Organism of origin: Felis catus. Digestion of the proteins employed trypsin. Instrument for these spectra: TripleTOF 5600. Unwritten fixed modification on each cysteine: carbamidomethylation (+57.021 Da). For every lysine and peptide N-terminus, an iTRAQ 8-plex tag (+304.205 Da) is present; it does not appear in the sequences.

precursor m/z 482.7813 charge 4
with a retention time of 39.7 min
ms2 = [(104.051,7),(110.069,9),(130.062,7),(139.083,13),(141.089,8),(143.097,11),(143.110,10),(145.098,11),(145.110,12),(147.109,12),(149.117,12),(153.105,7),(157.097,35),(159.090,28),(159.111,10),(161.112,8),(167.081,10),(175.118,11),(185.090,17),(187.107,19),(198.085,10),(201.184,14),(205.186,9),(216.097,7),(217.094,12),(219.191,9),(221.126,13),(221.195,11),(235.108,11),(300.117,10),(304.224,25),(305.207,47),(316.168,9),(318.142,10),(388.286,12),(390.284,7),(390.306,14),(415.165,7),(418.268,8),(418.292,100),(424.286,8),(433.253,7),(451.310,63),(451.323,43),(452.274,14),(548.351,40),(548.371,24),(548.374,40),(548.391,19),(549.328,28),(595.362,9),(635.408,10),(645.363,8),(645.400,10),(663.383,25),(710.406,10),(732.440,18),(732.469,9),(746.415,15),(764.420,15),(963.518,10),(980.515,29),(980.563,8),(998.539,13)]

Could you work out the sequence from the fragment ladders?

The precursor's neutral mass is 1927.096 Da, given m/z 482.7813 and charge 4+.

y ladder from the C-terminus, baseline water + proton = 19.018:
y1 451.323: +432.305 = K(+304.21)
y2 548.371: +97.048 = P
y3 635.408: +87.037 = S
y4 732.469: +97.061 = P
Between the last y ion and the whole peptide (MH+): 1195.63 = a stretch of undetermined residues

b series, reading in from the N-terminus, initial value a proton (1.007):
b1 418.292: +417.285 = L/I with the terminal +304.21
b2 549.328: +131.036 = M
b3 663.383: +114.055 = N
b4 764.420: +101.037 = T
b6 998.539: +234.119 = a gap that may be A + Y, or F + S, or H + P (this step gives no order)

Given the precursor mass, the b ion at 998.539 and the y ion at 732.469 break bonds that are 198.10 apart: a gap that may be P + T (this step gives no order)

Sequence with mass gaps: LMNT(234.119 Da)(198.10 Da)PSPK. Any L could be I.

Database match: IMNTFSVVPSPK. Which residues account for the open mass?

- FS: calculated 234.100, observed 234.119
- VV: calculated 198.137, observed 198.10
Calculated mass 1927.106 Da; observed 1927.096 Da.

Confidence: secure
Ions assigned:
| m/z | ion |
|---|---|
| 451.323 | y1 |
| 548.371 | y2 |
| 635.408 | y3 |
| 732.469 | y4 |
| 418.292 | b1 |
| 549.328 | b2 |
| 663.383 | b3 |
| 764.420 | b4 |
| 998.539 | b6 |
| 645.363 | b3-H2O |
| 746.415 | b4-H2O |
| 980.515 | b6-H2O |
| 390.306 | a1 |
| 104.051 | imm M |